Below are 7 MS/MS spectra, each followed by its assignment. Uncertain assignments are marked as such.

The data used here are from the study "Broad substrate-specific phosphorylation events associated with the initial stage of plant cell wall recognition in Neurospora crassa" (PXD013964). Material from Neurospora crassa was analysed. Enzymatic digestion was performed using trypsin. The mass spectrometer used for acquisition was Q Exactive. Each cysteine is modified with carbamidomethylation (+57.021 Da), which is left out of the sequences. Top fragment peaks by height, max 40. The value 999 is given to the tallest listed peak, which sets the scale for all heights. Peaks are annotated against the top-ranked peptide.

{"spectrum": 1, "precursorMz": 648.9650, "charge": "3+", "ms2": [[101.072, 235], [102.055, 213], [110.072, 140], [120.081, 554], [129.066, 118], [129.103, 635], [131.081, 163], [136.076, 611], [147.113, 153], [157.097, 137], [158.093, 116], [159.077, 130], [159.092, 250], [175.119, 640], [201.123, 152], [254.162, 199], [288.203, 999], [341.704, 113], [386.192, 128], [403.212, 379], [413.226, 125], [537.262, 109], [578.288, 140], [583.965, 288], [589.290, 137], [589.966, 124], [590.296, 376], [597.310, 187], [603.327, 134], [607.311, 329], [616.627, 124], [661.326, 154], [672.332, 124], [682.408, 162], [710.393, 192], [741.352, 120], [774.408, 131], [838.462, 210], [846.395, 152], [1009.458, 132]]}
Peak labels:
y1 175.12
imm Y 136.08
y3 403.21
imm W 159.09
a2 101.07
b7 710.39
b6 597.31
y7-H3PO4 846.40
y4 589.29
y8-H3PO4 1009.46
b4 413.23
y5-H3PO4 672.33
b2 129.07
y1-NH3 158.09
Candidate: AGQRPSLQYSST[+79.9663]WPMR
Reliability: 0.60
Also possible: AGQRPSLQYSS[+79.9663]TWPMR (0.25); AGQRPSLQYS[+79.9663]STWPMR (0.15)
Same sequence; the site is what is uncertain.
Source protein: Uncharacterized protein (NCU01881, V5IQP0)

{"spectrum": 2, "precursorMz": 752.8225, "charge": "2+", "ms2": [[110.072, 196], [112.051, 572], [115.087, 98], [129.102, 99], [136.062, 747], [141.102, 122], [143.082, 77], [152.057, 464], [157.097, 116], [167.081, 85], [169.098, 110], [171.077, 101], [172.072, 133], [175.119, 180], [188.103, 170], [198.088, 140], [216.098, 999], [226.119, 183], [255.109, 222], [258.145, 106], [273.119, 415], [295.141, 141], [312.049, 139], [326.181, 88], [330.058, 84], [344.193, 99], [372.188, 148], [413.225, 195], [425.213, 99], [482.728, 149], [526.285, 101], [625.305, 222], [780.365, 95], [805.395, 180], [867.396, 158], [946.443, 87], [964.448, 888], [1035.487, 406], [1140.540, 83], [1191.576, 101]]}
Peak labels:
b2 216.10
y9-H3PO4 964.45
b3 273.12
y10-H3PO4 1035.49
b3-H2O 255.11
y1 175.12
a2 188.10
y8-H3PO4 867.40
y9-H3PO4++ 482.73
b4 372.19
b2-H2O 198.09
AP-CO internal 141.10
GV internal 157.10
AP internal 169.10
TGV internal 258.15
y12-H3PO4 1191.58
y3 425.21
a4 344.19
GV-CO internal 129.10
y7-H3PO4 780.37
Candidate: NTGVAPSSAS[+79.9663]QYSR
Reliability: 0.40
Also possible: NTGVAPSSASQYS[+79.9663]R (0.30); NTGVAPSS[+79.9663]ASQYSR (0.25)
Same sequence; the site is what is uncertain.
Source protein: M protein, serotype 2.1 (NCU08962, Q7S7F2)

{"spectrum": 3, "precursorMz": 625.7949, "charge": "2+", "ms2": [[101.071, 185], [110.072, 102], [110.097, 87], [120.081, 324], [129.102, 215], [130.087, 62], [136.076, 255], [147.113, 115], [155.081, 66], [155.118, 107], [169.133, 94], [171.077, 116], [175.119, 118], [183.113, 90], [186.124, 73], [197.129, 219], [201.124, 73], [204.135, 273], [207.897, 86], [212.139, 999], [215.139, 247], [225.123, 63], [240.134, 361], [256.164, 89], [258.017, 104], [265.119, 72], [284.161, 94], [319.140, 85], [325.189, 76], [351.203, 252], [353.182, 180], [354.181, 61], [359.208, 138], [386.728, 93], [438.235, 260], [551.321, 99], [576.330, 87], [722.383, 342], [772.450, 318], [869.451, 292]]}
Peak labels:
y7 722.38
imm F 120.08
y8 869.45
y2 204.14
y4 438.24
y3 351.20
y1-H2O 129.10
y7-NH3++ 353.18
b2-H3PO4 171.08
y1 147.11
y5 551.32
b3-H3PO4 284.16
FGN internal 319.14
y2-H2O 186.12
y1-NH3 130.09
Candidate: TS[+79.9663]LFGNLSFGK
Reliability: 0.75
Also possible: T[+79.9663]SLFGNLSFGK (0.20)
Same sequence; the site is what is uncertain.
Source protein: PH domain-containing protein (NCU00935, Q7SFB2)

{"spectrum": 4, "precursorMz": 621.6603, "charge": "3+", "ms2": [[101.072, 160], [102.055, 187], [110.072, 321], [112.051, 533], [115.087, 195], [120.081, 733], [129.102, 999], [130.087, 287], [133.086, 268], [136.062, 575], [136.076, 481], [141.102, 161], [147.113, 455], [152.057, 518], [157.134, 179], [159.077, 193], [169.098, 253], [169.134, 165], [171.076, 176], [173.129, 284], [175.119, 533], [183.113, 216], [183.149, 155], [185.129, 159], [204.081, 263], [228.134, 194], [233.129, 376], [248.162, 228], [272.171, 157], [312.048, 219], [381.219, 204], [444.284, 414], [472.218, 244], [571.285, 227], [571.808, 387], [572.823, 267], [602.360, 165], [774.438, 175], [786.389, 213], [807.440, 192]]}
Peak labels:
y1-H2O 129.10
y1 147.11
y4 444.28
y1-NH3 130.09
y2 248.16
a2 159.08
b9-H3PO4 807.44
a1 102.06
y8 774.44
y6 602.36
Candidate: EGIKPAAS[+79.9663]ALAATSAPVTK
Reliability: 0.90
Source protein: Histidine biosynthesis trifunctional protein (his-3, P07685)

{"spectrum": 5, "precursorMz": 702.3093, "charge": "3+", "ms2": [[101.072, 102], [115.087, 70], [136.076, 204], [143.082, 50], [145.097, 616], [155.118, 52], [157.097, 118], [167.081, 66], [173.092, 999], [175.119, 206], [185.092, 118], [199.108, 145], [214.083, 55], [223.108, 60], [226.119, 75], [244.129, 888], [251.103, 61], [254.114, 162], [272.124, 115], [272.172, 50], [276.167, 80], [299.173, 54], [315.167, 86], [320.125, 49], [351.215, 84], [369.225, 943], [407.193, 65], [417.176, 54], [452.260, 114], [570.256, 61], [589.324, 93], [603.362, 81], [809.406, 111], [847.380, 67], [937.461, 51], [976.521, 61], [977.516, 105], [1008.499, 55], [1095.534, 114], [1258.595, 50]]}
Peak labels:
b2 173.09
y3 369.23
b3 244.13
a2 145.10
y1 175.12
imm Y 136.08
PSS-H2O internal 254.11
PS internal 185.09
PS-CO internal 157.10
PSS internal 272.12
y10-H3PO4 1095.53
y4-H3PO4 452.26
y7-H3PO4 809.41
imm Q 101.07
y5-H3PO4 589.32
b4 315.17
y3-H2O 351.22
b3-H2O 226.12
AA-CO internal 115.09
PS-H2O internal 167.08
SY internal 251.10
SY-CO internal 223.11
y9-H3PO4 1008.50
y8-H3PO4 937.46
AA internal 143.08
y2 272.17
y11-H3PO4 1258.60
Candidate: TAAAPSSYYSAQGYHT[+79.9663]PPR
Reliability: 0.99
Source protein: Cell pattern formation-associated protein asm-1 (Asm-1, Q1K6U0)

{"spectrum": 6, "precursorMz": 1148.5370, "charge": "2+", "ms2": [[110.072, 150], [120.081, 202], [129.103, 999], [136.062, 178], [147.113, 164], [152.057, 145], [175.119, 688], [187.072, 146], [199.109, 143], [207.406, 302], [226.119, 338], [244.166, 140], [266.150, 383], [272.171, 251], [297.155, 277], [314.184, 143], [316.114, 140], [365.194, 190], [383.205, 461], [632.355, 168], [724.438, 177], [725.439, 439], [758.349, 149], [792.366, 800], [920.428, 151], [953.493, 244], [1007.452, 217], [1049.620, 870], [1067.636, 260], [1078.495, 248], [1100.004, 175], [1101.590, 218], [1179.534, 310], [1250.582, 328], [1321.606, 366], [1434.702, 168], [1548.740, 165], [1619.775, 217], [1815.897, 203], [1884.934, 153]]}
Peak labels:
y6 792.37
y1 175.12
b4-H3PO4 383.21
y12 1321.61
QP internal 226.12
y11 1250.58
y10 1179.53
b3-NH3 297.16
y9 1078.50
y15 1619.78
y8 1007.45
y17 1815.90
y13 1434.70
y14 1548.74
y18-H3PO4 1884.93
y7 920.43
b3 314.18
Candidate: ANKS[+79.9663]PVANLAATASQPYNQDR
Reliability: 0.99
Source protein: Nudix hydrolase domain-containing protein (NCU07889, Q7SB05)

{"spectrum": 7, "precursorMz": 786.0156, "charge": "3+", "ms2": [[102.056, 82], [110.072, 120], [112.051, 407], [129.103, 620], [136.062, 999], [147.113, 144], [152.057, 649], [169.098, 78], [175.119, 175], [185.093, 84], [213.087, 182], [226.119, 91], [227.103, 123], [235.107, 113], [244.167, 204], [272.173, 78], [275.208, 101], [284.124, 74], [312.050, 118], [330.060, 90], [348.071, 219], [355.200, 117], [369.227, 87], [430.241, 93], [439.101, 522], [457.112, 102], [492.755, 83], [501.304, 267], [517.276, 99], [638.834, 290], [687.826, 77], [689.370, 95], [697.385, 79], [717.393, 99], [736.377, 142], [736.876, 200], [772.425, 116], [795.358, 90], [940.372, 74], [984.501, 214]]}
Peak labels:
y1-H2O 129.10
y4 501.30
y9 984.50
y1 147.11
y7 772.43
y2 275.21
y9++ 492.76
imm E 102.06
b8 940.37
Candidate: KATS[+79.9663]EDVEM[+15.9949]VDAPDAAEPEKK
Reliability: 0.60
Also possible: KAT[+79.9663]SEDVEM[+15.9949]VDAPDAAEPEKK (0.30)
Same sequence; the site is what is uncertain.
Source protein: Nucleolar protein 56 (NCU06943, Q7S0H3)